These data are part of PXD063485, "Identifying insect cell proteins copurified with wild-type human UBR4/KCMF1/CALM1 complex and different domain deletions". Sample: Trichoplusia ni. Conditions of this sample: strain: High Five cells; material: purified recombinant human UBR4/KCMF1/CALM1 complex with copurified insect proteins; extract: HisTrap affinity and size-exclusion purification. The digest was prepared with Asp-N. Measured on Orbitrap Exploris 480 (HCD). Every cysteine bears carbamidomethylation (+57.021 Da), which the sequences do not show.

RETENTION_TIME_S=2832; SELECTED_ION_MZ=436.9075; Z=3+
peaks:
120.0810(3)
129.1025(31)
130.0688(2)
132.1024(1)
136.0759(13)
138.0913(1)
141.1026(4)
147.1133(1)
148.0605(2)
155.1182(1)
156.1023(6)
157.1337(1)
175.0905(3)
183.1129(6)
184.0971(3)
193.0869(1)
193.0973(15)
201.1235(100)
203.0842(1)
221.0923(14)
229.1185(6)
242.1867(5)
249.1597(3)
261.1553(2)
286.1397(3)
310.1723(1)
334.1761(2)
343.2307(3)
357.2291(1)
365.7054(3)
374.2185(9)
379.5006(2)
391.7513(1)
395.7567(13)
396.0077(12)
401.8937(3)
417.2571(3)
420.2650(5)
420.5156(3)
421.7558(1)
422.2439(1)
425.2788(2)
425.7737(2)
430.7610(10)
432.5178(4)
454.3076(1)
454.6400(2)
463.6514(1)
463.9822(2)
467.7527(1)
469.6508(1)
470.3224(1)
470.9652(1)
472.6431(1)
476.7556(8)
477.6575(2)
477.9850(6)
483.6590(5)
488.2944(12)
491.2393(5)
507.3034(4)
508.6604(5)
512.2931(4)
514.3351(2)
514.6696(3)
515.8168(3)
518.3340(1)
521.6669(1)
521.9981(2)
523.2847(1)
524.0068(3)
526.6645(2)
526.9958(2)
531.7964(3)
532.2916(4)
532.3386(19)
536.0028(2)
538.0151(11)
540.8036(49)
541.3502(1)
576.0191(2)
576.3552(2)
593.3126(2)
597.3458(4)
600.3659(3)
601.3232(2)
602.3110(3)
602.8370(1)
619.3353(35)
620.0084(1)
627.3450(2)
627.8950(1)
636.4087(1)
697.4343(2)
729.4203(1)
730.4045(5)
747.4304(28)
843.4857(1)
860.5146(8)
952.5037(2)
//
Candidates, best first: {"DLGYIKMARNK": 0.99}
Precursor error: -1.0 ppm | Share of listed intensity explained: 64% | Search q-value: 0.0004 | Neutral mass: 1307.701 Da | Residues whose order the peaks leave open: none
Ions assigned: {"147.1133": "y1 +K", "261.1553": "y2 +N", "417.2571": "y3 +R", "488.2944": "y4 +A", "619.3353": "y5 +M", "310.1723": "y5++", "747.4304": "y6 +K", "374.2185": "y6++", "860.5146": "y7 +I", "430.7610": "y7++", "512.2931": "y8++ +Y", "540.8036": "y9++ +G", "597.3458": "y10++ +L", "229.1185": "b2 +DL", "286.1397": "b3 +G", "129.1025": "y1-H2O", "602.3110": "y5-NH3", "730.4045": "y6-NH3", "365.7054": "y6-NH3++", "843.4857": "y7-NH3", "422.2439": "y7-NH3++", "532.2916": "y9-NH3++", "201.1235": "a2", "175.0905": "MA-CO internal", "193.0973": "GY-CO internal", "203.0842": "MA internal", "221.0923": "GY internal", "242.1867": "IK internal", "334.1761": "LGY internal", "136.0759": "immonium Y"}